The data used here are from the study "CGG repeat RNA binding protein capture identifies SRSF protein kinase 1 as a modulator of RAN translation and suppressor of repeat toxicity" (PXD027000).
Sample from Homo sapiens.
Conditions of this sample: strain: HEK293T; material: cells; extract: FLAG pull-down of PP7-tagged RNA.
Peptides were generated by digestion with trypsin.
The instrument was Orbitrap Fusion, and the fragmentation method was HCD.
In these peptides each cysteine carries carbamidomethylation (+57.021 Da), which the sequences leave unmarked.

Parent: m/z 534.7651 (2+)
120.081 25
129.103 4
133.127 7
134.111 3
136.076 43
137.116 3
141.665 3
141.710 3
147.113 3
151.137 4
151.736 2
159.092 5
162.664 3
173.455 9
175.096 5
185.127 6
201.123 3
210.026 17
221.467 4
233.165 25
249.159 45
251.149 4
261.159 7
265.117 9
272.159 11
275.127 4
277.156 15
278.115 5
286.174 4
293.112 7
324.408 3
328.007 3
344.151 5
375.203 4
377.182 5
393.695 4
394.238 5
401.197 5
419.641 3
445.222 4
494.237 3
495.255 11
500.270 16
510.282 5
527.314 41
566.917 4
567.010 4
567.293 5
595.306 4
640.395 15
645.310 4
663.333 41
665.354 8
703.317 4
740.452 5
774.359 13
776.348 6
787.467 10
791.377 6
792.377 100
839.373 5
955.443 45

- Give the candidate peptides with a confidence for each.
  1. IYEYVESR(+10): near certain, 99%

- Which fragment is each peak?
  185.127  y1
272.159  y2
401.197  y3
500.270  y4
663.333  y5
792.377  y6
955.443  y7
277.156  b2
774.359  y6-H2O
249.159  a2
265.117  internal YE-CO
293.112  internal YE
136.076  immonium Y

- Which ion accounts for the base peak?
  m/z 792.377 represents y6, namely the last 6 residues (EYVESR), charge 1+.

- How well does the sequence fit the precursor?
  The calculated m/z comes out at 534.7654, for an error of -0.6 ppm.